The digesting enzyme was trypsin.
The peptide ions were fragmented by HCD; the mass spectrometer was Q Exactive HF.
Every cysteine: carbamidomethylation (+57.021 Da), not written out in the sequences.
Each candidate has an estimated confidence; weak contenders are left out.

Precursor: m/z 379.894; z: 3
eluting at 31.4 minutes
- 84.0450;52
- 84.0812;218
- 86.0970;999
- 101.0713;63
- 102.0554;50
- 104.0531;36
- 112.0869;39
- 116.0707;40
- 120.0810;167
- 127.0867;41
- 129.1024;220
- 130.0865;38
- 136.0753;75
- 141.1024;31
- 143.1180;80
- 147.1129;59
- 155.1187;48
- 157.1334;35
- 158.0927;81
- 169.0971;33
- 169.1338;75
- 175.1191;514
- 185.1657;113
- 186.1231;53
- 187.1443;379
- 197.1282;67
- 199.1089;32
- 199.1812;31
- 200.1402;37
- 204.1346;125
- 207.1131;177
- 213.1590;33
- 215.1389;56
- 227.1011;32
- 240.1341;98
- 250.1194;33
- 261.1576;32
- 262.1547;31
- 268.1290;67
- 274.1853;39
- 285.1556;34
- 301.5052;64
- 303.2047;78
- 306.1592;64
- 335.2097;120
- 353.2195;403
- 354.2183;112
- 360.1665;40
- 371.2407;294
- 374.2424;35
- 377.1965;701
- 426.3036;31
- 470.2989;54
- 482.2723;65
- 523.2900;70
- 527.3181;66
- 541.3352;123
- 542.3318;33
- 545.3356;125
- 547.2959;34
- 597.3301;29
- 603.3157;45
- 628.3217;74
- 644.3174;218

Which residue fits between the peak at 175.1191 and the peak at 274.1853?
The spacing comes out at 99.0662. That corresponds to valine (V), residue mass 99.0684.

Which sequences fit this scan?
* KLLDAPEPVR (prob. 0.99)

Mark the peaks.
* 84.05 = immonium E-H2O
* 84.08 = immonium K-NH3
* 86.10 = immonium L/I
* 102.06 = immonium E
* 112.09 = immonium R-NH3
* 158.09 = y1-NH3
* 169.13 = b3-H2O²⁺
* 175.12 = y1
* 186.12 = y3²⁺
* 274.19 = y2
* 354.22 = y3-NH3
* 371.24 = y3
* 470.30 = b4
* 482.27 = b9²⁺
* 541.34 = b5
* 597.33 = y5